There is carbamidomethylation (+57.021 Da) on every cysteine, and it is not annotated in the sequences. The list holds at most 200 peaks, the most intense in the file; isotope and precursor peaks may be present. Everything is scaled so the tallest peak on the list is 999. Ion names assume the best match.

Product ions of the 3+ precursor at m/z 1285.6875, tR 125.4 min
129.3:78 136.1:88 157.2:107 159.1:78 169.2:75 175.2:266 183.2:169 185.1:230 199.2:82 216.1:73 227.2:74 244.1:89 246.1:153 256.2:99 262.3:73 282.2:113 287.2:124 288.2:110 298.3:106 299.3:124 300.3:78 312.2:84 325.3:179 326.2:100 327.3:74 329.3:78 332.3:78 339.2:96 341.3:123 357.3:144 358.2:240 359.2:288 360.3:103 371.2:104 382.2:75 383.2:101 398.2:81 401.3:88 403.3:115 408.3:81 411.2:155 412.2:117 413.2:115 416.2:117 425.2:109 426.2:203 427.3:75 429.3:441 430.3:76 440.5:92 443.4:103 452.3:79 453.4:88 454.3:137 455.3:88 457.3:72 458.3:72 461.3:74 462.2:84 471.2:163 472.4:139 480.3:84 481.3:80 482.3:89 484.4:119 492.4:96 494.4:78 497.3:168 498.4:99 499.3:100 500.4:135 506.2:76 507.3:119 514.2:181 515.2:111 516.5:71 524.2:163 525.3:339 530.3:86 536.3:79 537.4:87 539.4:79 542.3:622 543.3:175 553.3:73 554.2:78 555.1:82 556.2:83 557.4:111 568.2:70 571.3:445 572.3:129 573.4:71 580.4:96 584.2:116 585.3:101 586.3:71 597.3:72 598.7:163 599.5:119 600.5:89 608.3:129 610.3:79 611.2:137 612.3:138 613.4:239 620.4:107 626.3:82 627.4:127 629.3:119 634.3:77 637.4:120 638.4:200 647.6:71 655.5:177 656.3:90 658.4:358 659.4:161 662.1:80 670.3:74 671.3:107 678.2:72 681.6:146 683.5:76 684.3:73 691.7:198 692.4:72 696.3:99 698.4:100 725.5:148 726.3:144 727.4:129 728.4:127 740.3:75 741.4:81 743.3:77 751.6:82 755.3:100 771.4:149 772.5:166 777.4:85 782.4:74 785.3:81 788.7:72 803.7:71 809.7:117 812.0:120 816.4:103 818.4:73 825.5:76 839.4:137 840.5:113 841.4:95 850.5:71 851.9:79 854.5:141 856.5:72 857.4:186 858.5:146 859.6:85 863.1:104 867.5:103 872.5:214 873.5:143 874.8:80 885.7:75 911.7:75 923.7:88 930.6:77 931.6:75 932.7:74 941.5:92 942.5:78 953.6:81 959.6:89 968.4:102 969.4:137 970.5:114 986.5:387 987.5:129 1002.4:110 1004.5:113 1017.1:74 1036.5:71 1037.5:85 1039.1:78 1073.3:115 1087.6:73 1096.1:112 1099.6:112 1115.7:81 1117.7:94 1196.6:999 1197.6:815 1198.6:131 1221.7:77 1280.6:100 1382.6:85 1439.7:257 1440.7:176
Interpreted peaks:
- y1, 175.2
- y2, 246.1
- y3, 359.2
- y5, 571.3
- y6, 658.4
- y7, 771.4
- y8, 872.5
- y9, 986.5
- y10, 1099.6
- y11, 1196.6
- y13, 1439.7
- b2, 185.1
- b3, 256.2
- b5, 471.2
- b6, 542.3
- b9, 857.4
- b9^2, 429.3
- y5-H2O, 553.3
- y5-NH3, 554.2
- b6-H2O, 524.2
- b6-NH3, 525.3
- b7-H2O, 637.4
- b7-NH3, 638.4
- b9-H2O, 839.4
- a4, 329.3
- immonium W, 159.1
- b6 iso1, 543.3
- y5 iso1, 572.3
- y6 iso1, 659.4
- y8 iso1, 873.5
- y9 iso1, 987.5
- y11 iso1, 1197.6
- y13 iso1, 1440.7
Candidates, best first: {"IAATNAISDIFAM(ox)GGKPIM(ox)AIAILGWPINTLSPDIAR": "high, 99%"}
Mods: oxidation on M13 and oxidation on M19
Theoretical neutral mass: 3854.0474 Da
Error: -1.8 ppm
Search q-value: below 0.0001
Precursor neutral mass: 3854.041 Da

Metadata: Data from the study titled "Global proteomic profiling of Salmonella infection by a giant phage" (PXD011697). The sample: organism: Salmonella enterica serovar Typhimurium; material: cells; medium: M9CA medium with glucose. Digestion enzyme: trypsin. Tandem mass spectra were obtained on Orbitrap Fusion Lumos. MS2 resolution: low (0.5 m/z tolerance).